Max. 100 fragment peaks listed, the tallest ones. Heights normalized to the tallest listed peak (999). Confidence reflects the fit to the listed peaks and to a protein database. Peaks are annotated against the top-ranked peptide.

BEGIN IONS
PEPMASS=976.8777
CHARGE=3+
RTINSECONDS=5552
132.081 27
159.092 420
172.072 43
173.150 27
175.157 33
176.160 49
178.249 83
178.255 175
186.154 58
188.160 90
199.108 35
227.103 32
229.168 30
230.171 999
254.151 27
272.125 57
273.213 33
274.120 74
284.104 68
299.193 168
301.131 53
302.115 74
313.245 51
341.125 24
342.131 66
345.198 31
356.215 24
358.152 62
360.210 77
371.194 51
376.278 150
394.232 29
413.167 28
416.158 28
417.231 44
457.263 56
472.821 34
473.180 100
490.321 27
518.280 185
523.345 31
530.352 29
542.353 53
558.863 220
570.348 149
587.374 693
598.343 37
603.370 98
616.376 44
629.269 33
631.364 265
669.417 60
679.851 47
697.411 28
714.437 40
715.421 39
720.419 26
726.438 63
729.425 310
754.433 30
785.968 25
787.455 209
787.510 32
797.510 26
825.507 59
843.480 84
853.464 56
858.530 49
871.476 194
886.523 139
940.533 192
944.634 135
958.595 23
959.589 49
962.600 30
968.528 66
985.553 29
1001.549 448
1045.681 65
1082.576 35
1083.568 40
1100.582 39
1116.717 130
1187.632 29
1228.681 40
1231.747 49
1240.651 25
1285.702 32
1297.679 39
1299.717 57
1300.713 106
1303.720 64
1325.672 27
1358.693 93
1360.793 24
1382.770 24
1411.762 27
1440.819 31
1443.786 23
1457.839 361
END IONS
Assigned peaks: nothing assigned
Proposed sequence: unassigned
Observed mass: 2927.611 Da

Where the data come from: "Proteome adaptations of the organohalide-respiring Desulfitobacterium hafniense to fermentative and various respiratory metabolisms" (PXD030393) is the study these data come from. The analysed material came from Desulfitobacterium hafniense DCB-2. Sample conditions: strain: DCB-2; material: cells; extract: OFF-Gel peptide fraction; fraction: 02. Proteins were proteolysed with trypsin. The instrument was Orbitrap Fusion Lumos, and the fragmentation method was HCD.